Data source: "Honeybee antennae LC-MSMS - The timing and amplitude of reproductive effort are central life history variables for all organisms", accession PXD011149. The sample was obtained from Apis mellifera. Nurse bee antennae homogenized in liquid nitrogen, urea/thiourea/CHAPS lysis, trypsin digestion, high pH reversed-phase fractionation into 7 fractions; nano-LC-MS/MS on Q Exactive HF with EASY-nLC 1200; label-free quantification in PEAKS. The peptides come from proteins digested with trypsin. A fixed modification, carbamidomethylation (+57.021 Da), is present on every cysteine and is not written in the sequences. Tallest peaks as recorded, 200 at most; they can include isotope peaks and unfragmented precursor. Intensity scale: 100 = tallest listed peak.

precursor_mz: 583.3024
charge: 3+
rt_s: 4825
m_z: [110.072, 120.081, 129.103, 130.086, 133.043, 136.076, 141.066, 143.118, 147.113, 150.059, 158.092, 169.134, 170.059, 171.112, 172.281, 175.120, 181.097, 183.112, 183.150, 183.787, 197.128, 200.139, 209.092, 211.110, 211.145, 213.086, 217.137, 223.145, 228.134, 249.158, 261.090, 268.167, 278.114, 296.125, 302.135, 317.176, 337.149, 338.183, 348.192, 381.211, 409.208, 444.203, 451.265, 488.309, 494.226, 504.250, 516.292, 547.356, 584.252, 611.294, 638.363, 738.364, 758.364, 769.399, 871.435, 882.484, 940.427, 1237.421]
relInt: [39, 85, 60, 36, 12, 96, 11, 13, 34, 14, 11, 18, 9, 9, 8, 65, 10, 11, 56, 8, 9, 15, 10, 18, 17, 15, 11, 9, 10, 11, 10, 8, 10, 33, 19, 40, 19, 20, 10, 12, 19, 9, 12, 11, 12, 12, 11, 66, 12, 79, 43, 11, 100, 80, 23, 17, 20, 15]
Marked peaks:
| m/z | ion |
|---|---|
| 147.113 | y1 +K |
| 494.226 | y4 +MES |
| 171.112 | b2 +GI |
| 638.363 | b6 |
| 769.399 | b7 +M |
| 882.484 | b8 +I |
| 129.103 | y1-H2O |
| 130.086 | y1-NH3 |
| 143.118 | a2 |
Suggested sequence: GIVRPDMIQLMMESK
Conf.: firm
Also possible: nothing close
Modified residues: none | Molecular formula: C74H130N20O22S3 | Calculated mass: 1746.8831 Da | Backbone bonds with an ion: 6 of 14 | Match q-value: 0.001 | Protein match: Uncharacterized protein LOC725621 (LOC725621, A0A7M7MTQ2) | Protein positions: 796-810 | Protein's organism: Apis mellifera | Observed mass: 1746.885 Da | Residues the ladder does not order: G1-I2, V3-D6, Q9-M11, M12-S14